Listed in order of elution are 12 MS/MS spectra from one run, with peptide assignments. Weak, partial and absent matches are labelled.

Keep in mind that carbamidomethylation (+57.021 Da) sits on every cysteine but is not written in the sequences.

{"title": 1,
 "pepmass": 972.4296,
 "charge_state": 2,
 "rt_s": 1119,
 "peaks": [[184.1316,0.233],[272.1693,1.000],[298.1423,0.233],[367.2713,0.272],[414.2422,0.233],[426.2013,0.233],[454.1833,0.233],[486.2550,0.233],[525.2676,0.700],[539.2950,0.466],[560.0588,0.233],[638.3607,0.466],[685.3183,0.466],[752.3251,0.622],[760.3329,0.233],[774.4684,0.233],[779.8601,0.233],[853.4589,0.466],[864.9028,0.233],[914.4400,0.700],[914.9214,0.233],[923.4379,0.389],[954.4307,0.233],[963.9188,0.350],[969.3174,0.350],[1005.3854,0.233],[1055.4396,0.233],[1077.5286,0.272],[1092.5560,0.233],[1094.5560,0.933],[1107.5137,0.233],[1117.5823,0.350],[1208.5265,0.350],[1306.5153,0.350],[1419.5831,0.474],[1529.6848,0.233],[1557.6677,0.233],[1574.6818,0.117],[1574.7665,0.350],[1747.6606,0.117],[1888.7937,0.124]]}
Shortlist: {"VPEAQITNS[Phospho]ATPTTT[Phospho]PR": "40%", "VPEAQITNSAT[Phospho]PTTT[Phospho]PR": "20%", "VPEAQIT[Phospho]NSATPTTT[Phospho]PR": "15%"}
These differ only in where the modification sits.
What each peak is, assuming the first: 272.1693: y2; 525.2676: b5; 638.3607: b6; 752.3251: y6; 923.4379: p-H3PO4 2+; 963.9188: p-NH3 2+; 1094.5560: b11-H3PO4; 1208.5265: y11-H3PO4; 1306.5153: y11; 1419.5831: y12; 1574.6818: b15-H3PO4

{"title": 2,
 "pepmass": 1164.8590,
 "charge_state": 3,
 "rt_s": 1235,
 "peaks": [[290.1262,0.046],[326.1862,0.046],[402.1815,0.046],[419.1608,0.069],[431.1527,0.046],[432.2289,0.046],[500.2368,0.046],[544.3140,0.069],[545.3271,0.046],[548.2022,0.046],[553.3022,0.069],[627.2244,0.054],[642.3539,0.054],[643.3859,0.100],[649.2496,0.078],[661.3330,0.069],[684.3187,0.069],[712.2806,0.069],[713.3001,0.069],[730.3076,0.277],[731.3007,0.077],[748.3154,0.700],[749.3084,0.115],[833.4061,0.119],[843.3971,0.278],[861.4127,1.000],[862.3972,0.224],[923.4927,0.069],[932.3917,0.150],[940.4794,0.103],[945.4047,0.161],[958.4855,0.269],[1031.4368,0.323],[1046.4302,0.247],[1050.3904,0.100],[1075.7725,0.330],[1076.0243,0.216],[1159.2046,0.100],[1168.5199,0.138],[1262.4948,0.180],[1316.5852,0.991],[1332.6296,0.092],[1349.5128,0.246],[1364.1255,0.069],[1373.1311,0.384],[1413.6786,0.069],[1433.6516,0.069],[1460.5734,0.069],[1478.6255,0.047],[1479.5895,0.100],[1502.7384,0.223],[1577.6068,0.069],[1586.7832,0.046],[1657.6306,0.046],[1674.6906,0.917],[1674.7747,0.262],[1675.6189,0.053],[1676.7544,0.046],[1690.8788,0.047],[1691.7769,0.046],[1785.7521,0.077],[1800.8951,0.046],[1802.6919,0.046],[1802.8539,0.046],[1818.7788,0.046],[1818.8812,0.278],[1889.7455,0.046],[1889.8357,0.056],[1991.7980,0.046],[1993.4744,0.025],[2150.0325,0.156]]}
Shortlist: {"AM[Oxidation]AEETVLPSLSSVATSQPVESSENGFTSES[Phospho]PK": "65%", "AM[Oxidation]AEETVLPSLSSVATSQPVESSENGFTS[Phospho]ESPK": "15%", "AM[Oxidation]AEETVLPSLSSVATSQPVESSENGFT[Phospho]SESPK": "5%"}
These differ only in where the modification sits.
What each peak is, assuming the first: 419.1608: b4; 500.2368: int PVESS; 548.2022: b5; 649.2496: b6; 684.3187: b7-CH4SO; 730.3076: b7-H2O; 748.3154: b7; 833.4061: a8; 843.3971: b8-H2O; 861.4127: b8; 932.3917: y8; 945.4047: y17 2+; 1031.4368: y19 2+; 1046.4302: y9; 1262.4948: y11; 1316.5852: y25 2+; 1332.6296: b13; 1349.5128: y12; 1364.1255: y26-H2O 2+; 1373.1311: y26 2+; 1413.6786: b14-H2O; 1460.5734: y13-H2O; 1502.7384: b15; 1674.6906: y15; 1800.8951: b18-H2O; 1818.8812: b18

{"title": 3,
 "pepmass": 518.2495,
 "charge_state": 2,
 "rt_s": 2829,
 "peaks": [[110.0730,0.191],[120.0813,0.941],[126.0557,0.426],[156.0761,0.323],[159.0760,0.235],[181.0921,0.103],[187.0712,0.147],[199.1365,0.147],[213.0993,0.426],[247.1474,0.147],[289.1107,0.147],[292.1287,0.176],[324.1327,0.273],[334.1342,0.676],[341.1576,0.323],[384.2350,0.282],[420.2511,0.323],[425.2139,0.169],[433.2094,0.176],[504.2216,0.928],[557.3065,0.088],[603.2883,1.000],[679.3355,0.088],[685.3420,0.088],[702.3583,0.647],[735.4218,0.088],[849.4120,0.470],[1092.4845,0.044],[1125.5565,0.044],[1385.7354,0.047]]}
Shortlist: {"EGFVT[Phospho]FKK": "70%"}
What each peak is: 120.0813: imm. F; 159.0760: a2; 187.0712: b2; 334.1342: b3; 425.2139: y6 2+; 433.2094: b4; 603.2883: y4; 685.3420: y5-NH3; 702.3583: y5; 849.4120: y6

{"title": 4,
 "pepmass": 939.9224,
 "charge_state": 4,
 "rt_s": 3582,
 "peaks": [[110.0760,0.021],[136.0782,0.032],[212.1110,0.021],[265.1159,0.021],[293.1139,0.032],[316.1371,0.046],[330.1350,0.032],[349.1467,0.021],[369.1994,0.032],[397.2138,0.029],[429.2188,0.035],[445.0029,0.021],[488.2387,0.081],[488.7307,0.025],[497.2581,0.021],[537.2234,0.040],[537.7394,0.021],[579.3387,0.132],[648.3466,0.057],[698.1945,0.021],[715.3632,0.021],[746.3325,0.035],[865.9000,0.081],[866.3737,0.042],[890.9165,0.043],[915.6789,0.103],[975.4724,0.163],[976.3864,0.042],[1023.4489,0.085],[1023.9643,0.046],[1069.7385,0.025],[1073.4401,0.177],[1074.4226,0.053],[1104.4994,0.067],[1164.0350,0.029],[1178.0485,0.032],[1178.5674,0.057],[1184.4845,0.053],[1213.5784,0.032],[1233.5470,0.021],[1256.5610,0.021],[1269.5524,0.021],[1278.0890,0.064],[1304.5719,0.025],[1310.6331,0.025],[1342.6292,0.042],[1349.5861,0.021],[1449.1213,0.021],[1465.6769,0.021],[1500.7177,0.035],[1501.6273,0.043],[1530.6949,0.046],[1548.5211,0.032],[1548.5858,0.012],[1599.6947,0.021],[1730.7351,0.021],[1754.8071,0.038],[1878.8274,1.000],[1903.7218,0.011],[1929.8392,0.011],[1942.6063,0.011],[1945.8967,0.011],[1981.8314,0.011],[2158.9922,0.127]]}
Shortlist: {"YEEM[Oxidation]NKPSAPLTSHEPAM[Oxidation]IPVAEEPDDS[Phospho]PIHGR": "90%"}
Chemical formula: C157H243N42O59PS2
Monoisotopic mass: 3755.6485 Da
Cleavages seen: 14 of 32
What each peak is: 136.0782: imm. Y; 265.1159: a2; 293.1139: b2; 369.1994: y3; 429.2188: int PAM[Oxidation]I; 488.2387: y9-H3PO4 2+; 537.2234: y9 2+; 579.3387: y5; 648.3466: y6-H3PO4; 746.3325: y6; 865.9000: b15 2+; 975.4724: y9-H3PO4; 976.3864: y8; 1023.4489: b18 2+; 1073.4401: y9; 1104.4994: y10-H3PO4; 1178.0485: b21 2+; 1184.4845: y10-H2O; 1213.5784: b22 2+; 1233.5470: y11-H3PO4; 1278.0890: b23 2+; 1304.5719: y12-H3PO4; 1342.6292: b24 2+; 1500.7177: y14-H3PO4; 1501.6273: y13; 1878.8274: p 2+; 1929.8392: y17; 2158.9922: b19

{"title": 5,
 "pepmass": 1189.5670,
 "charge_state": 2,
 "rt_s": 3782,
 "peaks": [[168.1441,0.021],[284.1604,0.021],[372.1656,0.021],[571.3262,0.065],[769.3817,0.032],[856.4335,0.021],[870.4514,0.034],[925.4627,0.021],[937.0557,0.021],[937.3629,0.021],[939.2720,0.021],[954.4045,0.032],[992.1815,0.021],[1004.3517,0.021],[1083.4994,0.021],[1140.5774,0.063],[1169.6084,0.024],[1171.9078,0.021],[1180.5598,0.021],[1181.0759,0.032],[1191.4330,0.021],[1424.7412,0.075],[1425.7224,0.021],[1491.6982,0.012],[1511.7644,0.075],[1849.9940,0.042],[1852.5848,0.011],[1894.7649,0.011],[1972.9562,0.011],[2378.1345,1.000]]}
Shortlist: {"S[Phospho]LTM[Oxidation]PAAVSPGTPTTPTTPTTPR": "70%", "SLT[Phospho]M[Oxidation]PAAVSPGTPTTPTTPTTPR": "15%"}
These differ only in where the modification sits.
What each peak is, assuming the first: 284.1604: b3-H3PO4; 571.3262: y5; 769.3817: b8-H3PO4; 856.4335: b9-H3PO4; 870.4514: y8; 954.4045: b9; 1140.5774: p-H3PO4 2+; 1169.6084: y11; 1180.5598: p-H2O 2+; 1181.0759: p-NH3 2+; 1424.7412: y14; 1511.7644: y15; 1849.9940: y19; 2378.1345: p

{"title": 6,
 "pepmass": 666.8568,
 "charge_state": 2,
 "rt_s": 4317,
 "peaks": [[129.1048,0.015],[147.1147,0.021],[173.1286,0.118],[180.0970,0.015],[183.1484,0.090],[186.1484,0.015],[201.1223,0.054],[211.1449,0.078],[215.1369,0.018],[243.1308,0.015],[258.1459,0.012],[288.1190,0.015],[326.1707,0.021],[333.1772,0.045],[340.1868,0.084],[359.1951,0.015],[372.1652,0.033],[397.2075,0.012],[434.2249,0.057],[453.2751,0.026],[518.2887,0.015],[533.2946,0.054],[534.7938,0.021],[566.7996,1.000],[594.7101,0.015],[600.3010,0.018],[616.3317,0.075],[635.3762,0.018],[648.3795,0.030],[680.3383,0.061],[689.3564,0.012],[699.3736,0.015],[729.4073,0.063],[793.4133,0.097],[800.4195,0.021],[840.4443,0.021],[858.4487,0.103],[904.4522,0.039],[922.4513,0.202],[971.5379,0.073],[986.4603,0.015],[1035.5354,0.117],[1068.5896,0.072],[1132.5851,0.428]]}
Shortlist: {"TVPLEIM[Oxidation]VTGEK": "99%"}
Chemical formula: C58H101N13O20S
Monoisotopic mass: 1331.7007 Da
Cleavages seen: 10 of 11
What each peak is: 147.1147: y1; 173.1286: a2; 183.1484: int PL-CO; 201.1223: b2; 211.1449: int PL; 258.1459: y2-H2O; 288.1190: int TGE; 333.1772: y3; 340.1868: int PLE; 397.2075: y7 2+; 434.2249: y4; 533.2946: y5; 566.7996: y10 2+; 600.3010: int PLEIM[Oxidation]; 616.3317: y11 2+; 635.3762: b6-H2O; 680.3383: y6; 699.3736: int PLEIM[Oxidation]V; 793.4133: y7; 800.4195: b7; 904.4522: y8-H2O; 922.4513: y8; 971.5379: y9-CH4SO; 1035.5354: y9; 1068.5896: y10-CH4SO; 1132.5851: y10

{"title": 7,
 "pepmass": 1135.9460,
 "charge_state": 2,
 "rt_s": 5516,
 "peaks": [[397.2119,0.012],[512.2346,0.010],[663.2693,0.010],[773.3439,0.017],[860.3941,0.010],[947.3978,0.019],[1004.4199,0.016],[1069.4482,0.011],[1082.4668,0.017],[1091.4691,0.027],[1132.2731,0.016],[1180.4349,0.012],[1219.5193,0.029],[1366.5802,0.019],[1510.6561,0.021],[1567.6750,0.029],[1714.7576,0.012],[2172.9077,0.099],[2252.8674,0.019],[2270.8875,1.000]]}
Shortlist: {"S[Phospho]GSSASFGGSFQSGSSNFDSYK": "40%", "SGSS[Phospho]ASFGGSFQSGSSNFDSYK": "20%", "SGSSAS[Phospho]FGGSFQSGSSNFDSYK": "20%", "SGS[Phospho]SASFGGSFQSGSSNFDSYK": "20%"}
These differ only in where the modification sits.
What each peak is, assuming the first: 397.2119: y3; 512.2346: y4; 663.2693: b8-H3PO4; 773.3439: y6; 860.3941: y7; 947.3978: y8; 1004.4199: y9; 1082.4668: b12-H3PO4; 1091.4691: y10; 1180.4349: b12; 1219.5193: y11; 1366.5802: y12; 1510.6561: y14; 1567.6750: y15; 1714.7576: y16; 2270.8875: p

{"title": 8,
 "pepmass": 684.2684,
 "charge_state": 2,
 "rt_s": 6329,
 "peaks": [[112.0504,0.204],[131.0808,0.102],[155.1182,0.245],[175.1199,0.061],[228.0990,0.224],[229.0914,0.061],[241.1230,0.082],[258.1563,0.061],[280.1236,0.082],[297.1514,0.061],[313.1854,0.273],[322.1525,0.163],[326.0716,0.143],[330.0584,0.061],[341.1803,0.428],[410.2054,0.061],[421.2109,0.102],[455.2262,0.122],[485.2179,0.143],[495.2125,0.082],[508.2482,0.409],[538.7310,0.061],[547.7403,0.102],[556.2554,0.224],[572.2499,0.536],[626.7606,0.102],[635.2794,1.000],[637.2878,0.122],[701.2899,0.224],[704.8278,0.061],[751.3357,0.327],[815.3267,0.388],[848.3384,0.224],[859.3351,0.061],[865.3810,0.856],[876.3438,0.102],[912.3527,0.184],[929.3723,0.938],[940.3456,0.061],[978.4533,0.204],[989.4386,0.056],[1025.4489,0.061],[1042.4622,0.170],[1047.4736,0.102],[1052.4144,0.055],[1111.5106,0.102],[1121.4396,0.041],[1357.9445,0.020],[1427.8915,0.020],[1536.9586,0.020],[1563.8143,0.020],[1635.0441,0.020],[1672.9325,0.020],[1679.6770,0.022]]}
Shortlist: {"S[Phospho]ASINNESYM[Oxidation]R": "75%", "SAS[Phospho]INNESYM[Oxidation]R": "25%"}
These differ only in where the modification sits.
What each peak is, assuming the first: 175.1199: y1; 228.0990: b3-H3PO4; 229.0914: int NN; 258.1563: y2-CH4SO; 322.1525: y2; 326.0716: b3; 341.1803: b4-H3PO4; 455.2262: b5-H3PO4; 485.2179: y3; 508.2482: y4-CH4SO; 556.2554: y9-H2O 2+; 572.2499: y4; 635.2794: p-H3PO4 2+; 637.2878: y5-CH4SO; 701.2899: y5; 751.3357: y6-CH4SO; 815.3267: y6; 865.3810: y7-CH4SO; 912.3527: y7-NH3; 929.3723: y7; 1025.4489: y8-NH3; 1042.4622: y8

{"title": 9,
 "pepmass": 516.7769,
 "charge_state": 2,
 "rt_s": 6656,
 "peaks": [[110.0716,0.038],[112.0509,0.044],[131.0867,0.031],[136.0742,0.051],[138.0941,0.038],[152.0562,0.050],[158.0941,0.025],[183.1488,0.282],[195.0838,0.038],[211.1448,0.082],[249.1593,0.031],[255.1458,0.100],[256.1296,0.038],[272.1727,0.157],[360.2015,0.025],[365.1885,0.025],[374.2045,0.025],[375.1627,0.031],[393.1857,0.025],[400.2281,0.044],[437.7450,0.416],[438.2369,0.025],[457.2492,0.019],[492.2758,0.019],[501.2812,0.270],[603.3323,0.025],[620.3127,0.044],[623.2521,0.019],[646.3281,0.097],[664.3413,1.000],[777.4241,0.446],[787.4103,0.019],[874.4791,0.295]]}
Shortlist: {"SAPIYTQPR": "99%"}
Chemical formula: C46H73N13O14
Monoisotopic mass: 1031.5400 Da
Cleavages seen: 6 of 8
What each peak is: 136.0742: imm. Y; 158.0941: y1-NH3; 183.1488: int PI-CO; 211.1448: int PI; 255.1458: y2-NH3; 256.1296: b3; 272.1727: y2; 400.2281: y3; 437.7450: y7 2+; 501.2812: y4; 646.3281: y5-H2O; 664.3413: y5; 777.4241: y6; 874.4791: y7

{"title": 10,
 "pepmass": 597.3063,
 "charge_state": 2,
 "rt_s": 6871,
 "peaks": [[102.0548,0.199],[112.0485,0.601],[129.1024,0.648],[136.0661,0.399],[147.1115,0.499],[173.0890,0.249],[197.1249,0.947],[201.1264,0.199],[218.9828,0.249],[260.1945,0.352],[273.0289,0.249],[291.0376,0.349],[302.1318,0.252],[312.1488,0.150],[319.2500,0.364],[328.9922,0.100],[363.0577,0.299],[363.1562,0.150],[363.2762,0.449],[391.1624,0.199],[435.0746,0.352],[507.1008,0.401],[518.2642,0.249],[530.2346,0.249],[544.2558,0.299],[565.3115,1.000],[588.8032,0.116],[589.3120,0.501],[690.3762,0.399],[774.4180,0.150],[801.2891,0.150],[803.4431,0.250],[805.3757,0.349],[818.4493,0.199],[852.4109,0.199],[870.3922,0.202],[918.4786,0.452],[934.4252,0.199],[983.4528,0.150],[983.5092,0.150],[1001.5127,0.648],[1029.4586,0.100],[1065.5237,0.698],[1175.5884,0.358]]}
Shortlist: {"KM[Oxidation]DLTAEELK": "99%"}
Chemical formula: C50H88N12O19S
Monoisotopic mass: 1192.6009 Da
Cleavages seen: 8 of 9
What each peak is: 102.0548: imm. E; 129.1024: y1-H2O; 147.1115: y1; 260.1945: y2; 302.1318: int TAE; 391.1624: b3; 588.8032: p-NH3 2+; 589.3120: y5; 690.3762: y6; 803.4431: y7; 805.3757: b7; 918.4786: y8; 934.4252: b8; 1001.5127: y9-CH4SO; 1065.5237: y9

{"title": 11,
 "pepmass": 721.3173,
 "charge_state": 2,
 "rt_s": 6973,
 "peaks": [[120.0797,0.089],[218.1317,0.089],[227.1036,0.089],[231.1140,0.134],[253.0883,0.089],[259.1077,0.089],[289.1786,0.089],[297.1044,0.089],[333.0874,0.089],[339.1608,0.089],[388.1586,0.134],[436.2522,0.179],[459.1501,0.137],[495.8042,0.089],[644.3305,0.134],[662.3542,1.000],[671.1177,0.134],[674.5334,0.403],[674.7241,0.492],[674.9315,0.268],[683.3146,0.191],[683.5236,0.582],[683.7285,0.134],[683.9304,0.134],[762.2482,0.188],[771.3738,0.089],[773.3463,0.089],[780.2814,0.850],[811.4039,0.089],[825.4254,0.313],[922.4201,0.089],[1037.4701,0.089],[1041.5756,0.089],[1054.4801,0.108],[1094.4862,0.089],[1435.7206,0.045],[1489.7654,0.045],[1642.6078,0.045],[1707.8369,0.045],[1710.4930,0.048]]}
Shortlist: {"[Gln->pyro-Glu]-QFEDNYPEFAAK": "90%"}
Chemical formula: C67H88N14O22
Monoisotopic mass: 1440.6198 Da
Cleavages seen: 5 of 11
What each peak is: 120.0797: imm. F; 227.1036: int PE; 231.1140: a2; 259.1077: b2; 436.2522: y4; 644.3305: y6-H2O; 662.3542: y6; 780.2814: b6; 825.4254: y7; 922.4201: y8-NH3; 1037.4701: y9-NH3; 1054.4801: y9

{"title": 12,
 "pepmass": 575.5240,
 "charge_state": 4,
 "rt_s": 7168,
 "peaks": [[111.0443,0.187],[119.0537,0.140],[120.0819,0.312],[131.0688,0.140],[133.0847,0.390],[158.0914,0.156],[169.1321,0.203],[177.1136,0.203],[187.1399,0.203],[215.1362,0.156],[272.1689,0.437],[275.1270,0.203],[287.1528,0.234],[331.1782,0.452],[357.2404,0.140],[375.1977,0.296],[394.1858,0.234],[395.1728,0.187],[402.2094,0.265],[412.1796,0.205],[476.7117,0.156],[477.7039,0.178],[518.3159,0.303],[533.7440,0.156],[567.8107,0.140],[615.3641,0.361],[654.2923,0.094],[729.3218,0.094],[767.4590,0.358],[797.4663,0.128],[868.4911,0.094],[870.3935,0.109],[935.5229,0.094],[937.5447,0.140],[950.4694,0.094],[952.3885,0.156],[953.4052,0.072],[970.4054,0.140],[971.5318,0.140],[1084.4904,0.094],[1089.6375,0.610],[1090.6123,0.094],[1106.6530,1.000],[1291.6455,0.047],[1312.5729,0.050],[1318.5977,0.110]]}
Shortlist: {"HHHPSSDATLFSSS[Phospho]LPVFPR": "75%", "HHHPSSDATLFSS[Phospho]SLPVFPR": "10%", "HHHPSSDATLFS[Phospho]SSLPVFPR": "5%"}
These differ only in where the modification sits.
What each peak is, assuming the first: 120.0819: imm. F; 158.0914: y1-NH3; 272.1689: y2; 275.1270: b2; 402.2094: y3-NH3; 412.1796: b3; 476.7117: b9-H2O 2+; 518.3159: y4; 615.3641: y5; 797.4663: y7-H3PO4; 952.3885: b9-H2O; 970.4054: b9; 971.5318: y9-H3PO4

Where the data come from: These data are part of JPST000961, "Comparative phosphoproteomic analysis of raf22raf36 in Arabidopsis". Sampled organism(s): Arabidopsis thaliana. The study examines how the Raf-like kinases Raf36 and Raf22, which act downstream of SnRK2 kinases, shape abscisic acid (ABA) signalling in Arabidopsis. Phosphoproteomes of wild-type and raf22raf36-1 double mutant plants were compared to find proteins phosphorylated downstream of these kinases. Peptides were generated by digestion with trypsin. Spectra from TripleTOF 5600.